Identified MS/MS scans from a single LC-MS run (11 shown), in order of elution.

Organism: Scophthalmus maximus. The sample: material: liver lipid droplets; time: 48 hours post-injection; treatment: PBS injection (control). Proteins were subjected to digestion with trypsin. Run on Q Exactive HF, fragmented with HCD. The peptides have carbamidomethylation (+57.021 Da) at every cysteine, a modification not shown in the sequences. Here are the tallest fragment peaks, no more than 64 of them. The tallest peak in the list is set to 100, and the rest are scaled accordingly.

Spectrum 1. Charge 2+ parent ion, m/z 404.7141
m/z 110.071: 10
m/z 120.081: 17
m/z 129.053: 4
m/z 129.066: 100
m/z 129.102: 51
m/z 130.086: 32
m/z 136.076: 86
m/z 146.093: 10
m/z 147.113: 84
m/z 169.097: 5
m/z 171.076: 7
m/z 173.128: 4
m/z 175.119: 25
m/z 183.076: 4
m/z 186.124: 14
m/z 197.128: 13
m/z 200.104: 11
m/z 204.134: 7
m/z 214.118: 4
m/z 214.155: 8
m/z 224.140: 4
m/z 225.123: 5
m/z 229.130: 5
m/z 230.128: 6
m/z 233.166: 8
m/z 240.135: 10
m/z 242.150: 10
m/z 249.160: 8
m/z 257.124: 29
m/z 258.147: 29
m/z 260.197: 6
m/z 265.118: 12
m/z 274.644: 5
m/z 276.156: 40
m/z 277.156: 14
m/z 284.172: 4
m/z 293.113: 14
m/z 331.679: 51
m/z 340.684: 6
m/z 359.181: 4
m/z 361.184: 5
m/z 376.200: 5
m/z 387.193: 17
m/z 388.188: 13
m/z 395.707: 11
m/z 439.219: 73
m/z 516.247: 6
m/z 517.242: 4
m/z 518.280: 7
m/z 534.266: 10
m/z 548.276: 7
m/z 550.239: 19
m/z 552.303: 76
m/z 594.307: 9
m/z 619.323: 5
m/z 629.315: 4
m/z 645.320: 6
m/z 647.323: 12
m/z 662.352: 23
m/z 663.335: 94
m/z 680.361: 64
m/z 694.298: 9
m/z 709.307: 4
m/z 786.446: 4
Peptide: GAQLYEK 99%
Modifications: none; Precursor neutral mass: 807.414 Da
Fragment ions:
147.113: y1
276.156: y2
439.219: y3
552.303: y4
680.361: y5
340.684: y5++
376.200: y6++
129.066: b2
257.124: b3
129.102: y1-H2O
130.086: y1-NH3
258.147: y2-H2O
662.352: y5-H2O
663.335: y5-NH3
331.679: y5-H2O++
516.247: b5-NH3
229.130: a3
395.707: precursor-H2O++
200.104: internal-AQ
214.155: internal-QL-CO
242.150: internal-QL
249.160: internal-LY-CO
265.118: internal-YE-CO
277.156: internal-LY
293.113: internal-YE
136.076: imm(Y)

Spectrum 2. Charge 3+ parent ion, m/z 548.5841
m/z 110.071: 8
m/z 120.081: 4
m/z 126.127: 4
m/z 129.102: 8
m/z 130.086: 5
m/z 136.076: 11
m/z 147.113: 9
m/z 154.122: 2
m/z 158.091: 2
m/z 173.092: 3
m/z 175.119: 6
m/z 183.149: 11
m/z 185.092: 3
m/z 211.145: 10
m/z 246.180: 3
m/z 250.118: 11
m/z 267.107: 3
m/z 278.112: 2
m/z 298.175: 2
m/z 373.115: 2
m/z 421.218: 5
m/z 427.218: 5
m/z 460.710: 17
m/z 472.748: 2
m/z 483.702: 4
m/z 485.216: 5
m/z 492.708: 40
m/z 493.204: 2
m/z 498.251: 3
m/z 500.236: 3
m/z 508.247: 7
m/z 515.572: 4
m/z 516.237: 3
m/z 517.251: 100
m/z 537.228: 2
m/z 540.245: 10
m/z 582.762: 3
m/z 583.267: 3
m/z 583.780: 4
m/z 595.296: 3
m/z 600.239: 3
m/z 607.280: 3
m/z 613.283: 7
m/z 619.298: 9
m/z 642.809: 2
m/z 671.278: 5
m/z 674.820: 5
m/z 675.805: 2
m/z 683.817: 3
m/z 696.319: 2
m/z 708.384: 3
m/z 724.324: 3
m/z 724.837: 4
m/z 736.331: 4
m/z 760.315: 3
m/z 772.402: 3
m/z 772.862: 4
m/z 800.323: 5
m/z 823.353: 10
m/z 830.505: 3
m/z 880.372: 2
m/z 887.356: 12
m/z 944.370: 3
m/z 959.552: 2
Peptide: NYEASM[Oxidation]SHVDTFVK 90%
Modifications: oxidation on M6; Precursor neutral mass: 1642.730 Da
Fragment ions:
147.113: y1
246.180: y2
708.384: y6
583.780: y10++
619.298: y11++
683.817: y12++
278.112: b2
129.102: y1-H2O
130.086: y1-NH3
674.820: y12-H2O++
250.118: a2
110.071: imm(H)
120.081: imm(F)
136.076: imm(Y)

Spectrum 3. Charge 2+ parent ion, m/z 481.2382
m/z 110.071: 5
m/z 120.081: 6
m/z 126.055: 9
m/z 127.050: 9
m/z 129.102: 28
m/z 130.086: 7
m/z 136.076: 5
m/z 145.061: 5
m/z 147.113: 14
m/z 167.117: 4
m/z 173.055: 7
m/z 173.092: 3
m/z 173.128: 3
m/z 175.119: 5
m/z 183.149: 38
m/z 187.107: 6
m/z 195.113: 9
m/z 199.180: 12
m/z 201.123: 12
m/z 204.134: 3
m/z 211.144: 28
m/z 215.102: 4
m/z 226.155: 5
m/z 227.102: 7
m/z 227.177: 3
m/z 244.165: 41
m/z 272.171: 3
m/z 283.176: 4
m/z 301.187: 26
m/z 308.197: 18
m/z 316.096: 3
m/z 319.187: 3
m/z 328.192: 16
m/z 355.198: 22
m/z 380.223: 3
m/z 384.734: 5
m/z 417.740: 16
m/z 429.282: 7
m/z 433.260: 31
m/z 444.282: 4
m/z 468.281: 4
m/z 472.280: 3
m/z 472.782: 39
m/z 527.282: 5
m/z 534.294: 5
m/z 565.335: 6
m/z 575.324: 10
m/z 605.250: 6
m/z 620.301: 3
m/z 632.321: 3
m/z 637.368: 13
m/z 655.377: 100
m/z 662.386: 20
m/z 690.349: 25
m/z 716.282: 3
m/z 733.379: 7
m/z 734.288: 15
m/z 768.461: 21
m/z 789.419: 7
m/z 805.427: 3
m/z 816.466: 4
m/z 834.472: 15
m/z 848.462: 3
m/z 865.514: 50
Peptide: GDVDMSIPK 90%
Modifications: none; Precursor neutral mass: 960.462 Da
Fragment ions:
147.113: y1
244.165: y2
444.282: y4
575.324: y5
690.349: y6
789.419: y7
173.055: b2
129.102: y1-H2O
130.086: y1-NH3
226.155: y2-H2O
145.061: a2

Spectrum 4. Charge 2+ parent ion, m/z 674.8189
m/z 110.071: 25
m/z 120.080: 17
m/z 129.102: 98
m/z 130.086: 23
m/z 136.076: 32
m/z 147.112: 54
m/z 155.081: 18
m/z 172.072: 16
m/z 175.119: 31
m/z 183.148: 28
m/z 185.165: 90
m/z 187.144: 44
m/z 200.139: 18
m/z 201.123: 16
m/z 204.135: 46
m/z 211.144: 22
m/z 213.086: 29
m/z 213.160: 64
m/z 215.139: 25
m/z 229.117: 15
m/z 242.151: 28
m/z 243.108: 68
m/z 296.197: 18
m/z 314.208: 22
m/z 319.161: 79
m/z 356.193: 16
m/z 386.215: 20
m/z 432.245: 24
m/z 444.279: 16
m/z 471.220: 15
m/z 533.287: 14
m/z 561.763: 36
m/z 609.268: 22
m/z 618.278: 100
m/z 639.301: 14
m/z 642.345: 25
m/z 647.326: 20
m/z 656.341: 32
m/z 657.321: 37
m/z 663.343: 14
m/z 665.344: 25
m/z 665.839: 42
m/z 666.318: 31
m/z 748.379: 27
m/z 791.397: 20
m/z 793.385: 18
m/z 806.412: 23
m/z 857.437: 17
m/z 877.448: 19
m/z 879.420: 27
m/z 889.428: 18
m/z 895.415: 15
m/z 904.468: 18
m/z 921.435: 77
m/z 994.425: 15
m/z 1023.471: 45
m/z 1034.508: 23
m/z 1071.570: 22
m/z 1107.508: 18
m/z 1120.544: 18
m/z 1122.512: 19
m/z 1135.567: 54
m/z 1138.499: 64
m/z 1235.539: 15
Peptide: LPDGSMTNFPNR 99%
Modifications: none; Precursor neutral mass: 1347.623 Da
Fragment ions:
175.119: y1
386.215: y3
533.287: y4
647.326: y5
748.379: y6
879.420: y7
1023.471: y9
1138.499: y10
1235.539: y11
618.278: y11++
211.144: b2
609.268: y11-H2O++
183.148: a2
666.318: precursor-NH3++
120.080: imm(F)

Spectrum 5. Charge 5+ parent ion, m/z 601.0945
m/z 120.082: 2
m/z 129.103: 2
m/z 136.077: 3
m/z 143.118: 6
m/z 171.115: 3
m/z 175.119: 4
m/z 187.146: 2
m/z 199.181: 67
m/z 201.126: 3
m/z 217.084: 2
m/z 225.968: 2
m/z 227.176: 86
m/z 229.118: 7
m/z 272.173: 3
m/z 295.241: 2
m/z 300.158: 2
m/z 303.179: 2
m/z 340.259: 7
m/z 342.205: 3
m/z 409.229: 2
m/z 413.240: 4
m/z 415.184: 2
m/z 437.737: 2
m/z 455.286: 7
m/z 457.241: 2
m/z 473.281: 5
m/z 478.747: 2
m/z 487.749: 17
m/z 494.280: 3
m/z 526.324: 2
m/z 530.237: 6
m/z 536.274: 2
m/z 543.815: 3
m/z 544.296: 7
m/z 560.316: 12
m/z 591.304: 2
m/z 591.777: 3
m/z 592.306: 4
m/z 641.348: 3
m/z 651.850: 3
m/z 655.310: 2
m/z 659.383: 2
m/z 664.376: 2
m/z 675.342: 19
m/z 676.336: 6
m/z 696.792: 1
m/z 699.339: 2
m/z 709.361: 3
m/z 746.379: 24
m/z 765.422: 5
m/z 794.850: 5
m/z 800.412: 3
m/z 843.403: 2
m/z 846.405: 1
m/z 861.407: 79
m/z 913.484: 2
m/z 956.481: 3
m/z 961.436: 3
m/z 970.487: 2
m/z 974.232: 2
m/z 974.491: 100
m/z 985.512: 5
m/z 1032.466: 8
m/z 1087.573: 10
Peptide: VGEYNIHINEGTEQDSEVLSQHIHPR 90%
Modifications: none; Precursor neutral mass: 3000.436 Da
Fragment ions:
175.119: y1
272.173: y2
409.229: y3
659.383: y5
437.737: y7++
494.280: y8++
543.815: y9++
651.850: y11++
709.361: y12++
676.336: b6
655.310: b12-H2O++
129.103: a2
136.077: imm(Y)
Probably co-isolated: ILIDADSGLQR, charge 2, m/z 600.83; its peaks: b2 227.176, y2 303.179, b3 340.259, b4 455.286, y4 473.281, b5 526.324, y5 560.316, b6 641.348, y6 675.342, y7 746.379, y8 861.407, y9 974.491, y10 1087.573

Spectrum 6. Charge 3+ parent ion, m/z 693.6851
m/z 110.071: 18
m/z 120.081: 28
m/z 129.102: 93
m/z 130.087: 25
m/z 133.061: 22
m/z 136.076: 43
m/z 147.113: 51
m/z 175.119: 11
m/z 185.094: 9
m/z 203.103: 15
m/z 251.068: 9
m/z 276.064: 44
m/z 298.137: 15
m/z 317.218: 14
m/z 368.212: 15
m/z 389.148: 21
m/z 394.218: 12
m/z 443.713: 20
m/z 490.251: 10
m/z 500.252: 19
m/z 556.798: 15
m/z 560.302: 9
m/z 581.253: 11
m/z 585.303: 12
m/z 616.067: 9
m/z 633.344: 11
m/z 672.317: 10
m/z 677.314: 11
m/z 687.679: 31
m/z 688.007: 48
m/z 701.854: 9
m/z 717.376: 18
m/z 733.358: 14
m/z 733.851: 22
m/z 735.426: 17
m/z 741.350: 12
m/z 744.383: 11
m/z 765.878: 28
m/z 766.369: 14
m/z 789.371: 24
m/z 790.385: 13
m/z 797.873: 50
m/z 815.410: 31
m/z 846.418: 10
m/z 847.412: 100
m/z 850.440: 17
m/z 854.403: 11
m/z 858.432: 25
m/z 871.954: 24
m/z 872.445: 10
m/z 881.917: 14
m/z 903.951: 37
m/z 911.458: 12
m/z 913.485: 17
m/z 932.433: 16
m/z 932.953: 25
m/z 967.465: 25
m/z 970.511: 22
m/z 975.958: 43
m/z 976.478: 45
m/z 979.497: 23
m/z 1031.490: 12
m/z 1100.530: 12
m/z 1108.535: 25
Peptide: KSGTQIENIEEDFRDGLK 99%
Modifications: none; Precursor neutral mass: 2078.033 Da
Fragment ions:
147.113: y1
317.218: y3
735.426: y6
368.212: y6++
850.440: y7
979.497: y8
490.251: y8++
1108.535: y9
903.951: y15++
975.958: y17++
744.383: b7
858.432: b8
881.917: b15++
129.102: y1-H2O
130.087: y1-NH3
967.465: y17-NH3++
815.410: b14-H2O++
687.679: precursor-H2O+++
688.007: precursor-NH3+++
120.081: imm(F)

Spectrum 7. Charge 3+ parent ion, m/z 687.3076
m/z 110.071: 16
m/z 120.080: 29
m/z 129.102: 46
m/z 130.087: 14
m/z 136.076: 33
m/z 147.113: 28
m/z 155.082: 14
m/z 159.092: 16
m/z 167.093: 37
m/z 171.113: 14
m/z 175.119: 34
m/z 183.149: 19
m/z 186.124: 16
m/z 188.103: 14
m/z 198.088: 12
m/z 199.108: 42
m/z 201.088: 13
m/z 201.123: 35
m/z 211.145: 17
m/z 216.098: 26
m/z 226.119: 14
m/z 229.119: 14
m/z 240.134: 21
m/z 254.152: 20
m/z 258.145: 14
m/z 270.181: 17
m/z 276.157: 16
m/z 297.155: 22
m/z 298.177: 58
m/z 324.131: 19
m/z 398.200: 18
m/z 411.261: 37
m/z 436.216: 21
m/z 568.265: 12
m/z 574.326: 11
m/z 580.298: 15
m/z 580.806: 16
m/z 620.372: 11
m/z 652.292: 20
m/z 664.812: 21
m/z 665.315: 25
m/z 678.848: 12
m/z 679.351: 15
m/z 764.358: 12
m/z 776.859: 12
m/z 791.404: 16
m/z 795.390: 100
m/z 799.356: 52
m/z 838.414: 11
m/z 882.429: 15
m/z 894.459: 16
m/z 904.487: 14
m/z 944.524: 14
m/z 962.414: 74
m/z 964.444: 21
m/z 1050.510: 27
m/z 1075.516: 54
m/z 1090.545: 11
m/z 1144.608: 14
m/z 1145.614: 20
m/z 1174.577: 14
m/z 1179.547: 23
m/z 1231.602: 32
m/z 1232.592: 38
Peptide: NTMWNLDGSM[Oxidation]VPAEWHR 85%
Modifications: oxidation on M10; Precursor neutral mass: 2058.901 Da
Fragment ions:
175.119: y1
795.390: y6
398.200: y6++
894.459: y7
764.358: y13++
216.098: b2
198.088: b2-H2O
188.103: a2
110.071: imm(H)
159.092: imm(W)

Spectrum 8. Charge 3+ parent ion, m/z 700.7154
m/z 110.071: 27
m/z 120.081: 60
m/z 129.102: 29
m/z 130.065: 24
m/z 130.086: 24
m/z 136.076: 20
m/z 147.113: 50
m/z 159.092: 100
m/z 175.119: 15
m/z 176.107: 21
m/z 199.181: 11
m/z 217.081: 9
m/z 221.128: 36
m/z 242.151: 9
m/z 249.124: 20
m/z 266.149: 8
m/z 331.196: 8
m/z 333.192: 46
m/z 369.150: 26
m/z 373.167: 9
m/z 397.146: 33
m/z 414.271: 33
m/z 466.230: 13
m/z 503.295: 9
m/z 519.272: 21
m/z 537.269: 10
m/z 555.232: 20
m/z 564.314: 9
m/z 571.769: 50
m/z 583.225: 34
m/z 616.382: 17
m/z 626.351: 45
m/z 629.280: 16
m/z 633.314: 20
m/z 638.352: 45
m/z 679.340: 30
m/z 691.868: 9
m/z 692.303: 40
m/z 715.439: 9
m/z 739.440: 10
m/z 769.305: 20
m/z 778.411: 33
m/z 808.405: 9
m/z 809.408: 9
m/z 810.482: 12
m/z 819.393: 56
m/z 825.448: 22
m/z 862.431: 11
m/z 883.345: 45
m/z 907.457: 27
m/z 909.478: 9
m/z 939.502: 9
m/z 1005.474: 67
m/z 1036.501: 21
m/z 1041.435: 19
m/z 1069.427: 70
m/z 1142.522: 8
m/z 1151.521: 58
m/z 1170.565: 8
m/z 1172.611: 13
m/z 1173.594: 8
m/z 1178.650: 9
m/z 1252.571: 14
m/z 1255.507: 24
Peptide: EVNQVLAAPPAAEALPDPAVK 90%
Modifications: none; Precursor neutral mass: 2099.124 Da
Fragment ions:
147.113: y1
414.271: y4
626.351: y6
739.440: y7
1178.650: y12
638.352: y13++
825.448: b8
129.102: y1-H2O
130.086: y1-NH3
Probably co-isolated: GSDHWWNWWK, charge 2, m/z 701.31; its peaks: y2 333.192, b4 397.146, y3 519.272, b5 583.225, y4 633.314, b6 769.305, y5 819.393, b7 883.345, y6 1005.474, b8 1069.427, b9 1255.507

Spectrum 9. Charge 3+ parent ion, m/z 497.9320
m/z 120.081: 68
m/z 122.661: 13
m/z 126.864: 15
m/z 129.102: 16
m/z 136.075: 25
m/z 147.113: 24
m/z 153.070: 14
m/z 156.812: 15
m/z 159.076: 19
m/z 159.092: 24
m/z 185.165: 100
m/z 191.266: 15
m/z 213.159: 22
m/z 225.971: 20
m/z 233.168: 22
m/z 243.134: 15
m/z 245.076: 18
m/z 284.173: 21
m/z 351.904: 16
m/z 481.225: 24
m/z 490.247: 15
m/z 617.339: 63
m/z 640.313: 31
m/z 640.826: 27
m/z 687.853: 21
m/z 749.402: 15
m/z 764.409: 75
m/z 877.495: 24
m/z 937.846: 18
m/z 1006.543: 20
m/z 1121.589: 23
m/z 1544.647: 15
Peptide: VLGTDELFGYLHK 99%
Modifications: none; Precursor neutral mass: 1490.774 Da
Fragment ions:
147.113: y1
284.173: y2
617.339: y5
764.409: y6
877.495: y7
1006.543: y8
640.313: y11++
213.159: b2
129.102: y1-H2O
687.853: y12-H2O++
185.165: a2
159.076: internal-GT
243.134: internal-EL
245.076: internal-DE
120.081: imm(F)
136.075: imm(Y)

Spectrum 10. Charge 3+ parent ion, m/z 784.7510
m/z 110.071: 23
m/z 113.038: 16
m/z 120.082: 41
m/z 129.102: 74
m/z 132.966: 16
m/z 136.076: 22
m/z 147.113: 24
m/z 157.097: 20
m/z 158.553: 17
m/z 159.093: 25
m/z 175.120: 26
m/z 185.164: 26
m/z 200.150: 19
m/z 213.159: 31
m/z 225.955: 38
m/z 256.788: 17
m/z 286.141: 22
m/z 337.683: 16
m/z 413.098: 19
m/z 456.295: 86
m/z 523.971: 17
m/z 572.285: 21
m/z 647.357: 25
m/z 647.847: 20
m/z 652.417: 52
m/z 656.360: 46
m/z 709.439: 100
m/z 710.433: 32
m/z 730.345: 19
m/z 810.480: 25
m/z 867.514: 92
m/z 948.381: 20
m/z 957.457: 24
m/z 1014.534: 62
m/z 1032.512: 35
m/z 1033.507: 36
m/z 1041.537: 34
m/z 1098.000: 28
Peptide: IVSWAQAGLDPSIM[Oxidation]GTGPVPAIR 90%
Modifications: oxidation on M14; Precursor neutral mass: 2351.231 Da
Fragment ions:
175.120: y1
456.295: y4
652.417: y6
709.439: y7
810.480: y8
867.514: y9
1014.534: y10
656.360: y13++
213.159: b2
1041.537: b10
647.357: y13-H2O++
647.847: y13-NH3++
185.164: a2
286.141: internal-GLD
159.093: imm(W)

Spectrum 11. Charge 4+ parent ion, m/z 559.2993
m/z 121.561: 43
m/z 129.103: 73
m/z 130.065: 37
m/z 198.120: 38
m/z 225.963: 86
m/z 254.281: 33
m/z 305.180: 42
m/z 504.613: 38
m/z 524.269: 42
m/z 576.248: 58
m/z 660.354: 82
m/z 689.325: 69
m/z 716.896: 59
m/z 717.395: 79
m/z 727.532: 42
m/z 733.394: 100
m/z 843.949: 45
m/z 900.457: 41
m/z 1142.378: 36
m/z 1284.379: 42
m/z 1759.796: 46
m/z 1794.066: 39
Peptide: KADCTLLIGDKELLDLMTGK 90%
Modifications: only the fixed ones; Precursor neutral mass: 2233.168 Da
Fragment ions:
305.180: y3
660.354: y12++
716.896: y13++
576.248: b5
689.325: b6
129.103: y1-H2O
717.395: y13++ 13C